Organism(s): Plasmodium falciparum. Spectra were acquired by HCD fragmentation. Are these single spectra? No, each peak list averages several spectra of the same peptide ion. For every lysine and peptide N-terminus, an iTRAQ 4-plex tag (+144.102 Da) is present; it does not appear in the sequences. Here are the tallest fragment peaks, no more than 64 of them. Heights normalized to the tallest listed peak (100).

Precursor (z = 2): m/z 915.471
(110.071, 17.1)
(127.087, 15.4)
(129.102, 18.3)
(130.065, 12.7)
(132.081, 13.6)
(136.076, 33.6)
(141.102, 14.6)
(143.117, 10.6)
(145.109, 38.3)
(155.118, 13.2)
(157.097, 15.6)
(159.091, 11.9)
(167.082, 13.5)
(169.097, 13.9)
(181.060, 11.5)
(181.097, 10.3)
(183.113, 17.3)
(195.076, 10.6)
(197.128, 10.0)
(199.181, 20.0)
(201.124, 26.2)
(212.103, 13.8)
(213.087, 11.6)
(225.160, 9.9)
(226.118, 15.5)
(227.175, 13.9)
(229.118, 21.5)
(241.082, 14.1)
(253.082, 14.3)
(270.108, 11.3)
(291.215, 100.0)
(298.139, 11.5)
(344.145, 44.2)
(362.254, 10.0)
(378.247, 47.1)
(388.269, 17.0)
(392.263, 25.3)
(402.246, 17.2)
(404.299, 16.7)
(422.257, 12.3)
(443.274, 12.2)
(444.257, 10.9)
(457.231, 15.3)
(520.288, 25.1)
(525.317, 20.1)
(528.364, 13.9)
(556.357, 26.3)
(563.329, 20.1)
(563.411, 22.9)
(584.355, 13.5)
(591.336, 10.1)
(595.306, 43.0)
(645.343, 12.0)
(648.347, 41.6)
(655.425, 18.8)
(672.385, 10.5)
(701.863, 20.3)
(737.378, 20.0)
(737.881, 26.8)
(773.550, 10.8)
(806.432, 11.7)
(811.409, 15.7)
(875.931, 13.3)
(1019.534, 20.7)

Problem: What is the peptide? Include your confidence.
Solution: VFEQYPYSFFSK, very strong

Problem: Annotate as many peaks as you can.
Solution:
136.076,immonium Y
145.109,intact tag
291.215,y1+
378.247,y2+
520.288,b3+
525.317,y3+
648.347,b4+
672.385,y4+
811.409,b5+
1019.534,y7+

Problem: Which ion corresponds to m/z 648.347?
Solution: At m/z 648.347 the ion is b4+, which denotes the first 4 residues (VFEQ), charge 1+.

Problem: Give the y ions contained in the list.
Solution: y1, y2, y3, y4 and y7.